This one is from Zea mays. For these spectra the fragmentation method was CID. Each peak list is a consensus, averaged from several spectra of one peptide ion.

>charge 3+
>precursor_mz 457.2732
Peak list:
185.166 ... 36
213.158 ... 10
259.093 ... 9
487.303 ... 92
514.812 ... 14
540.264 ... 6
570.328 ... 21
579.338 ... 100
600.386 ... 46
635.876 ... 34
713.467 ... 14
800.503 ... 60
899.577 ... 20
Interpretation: VLEEVSILPSKR
Match probability: 99%
Modifications: none; Chemical formula: C61H108N16O19; Calculated monoisotopic mass: 1368.7977 Da; Share of listed intensity explained: 99%; Bond coverage: 8 of 11; Order not shown by the fragments: P9-R12
Fragment assignments: a2 185.166 | b2 213.158 | internal EE 259.093 | y4 487.303 | y9++ 514.812 | b5 570.328 | y10++ 579.338 | y5 600.386 | y11++ 635.876 | y6 713.467 | y7 800.503 | y8 899.577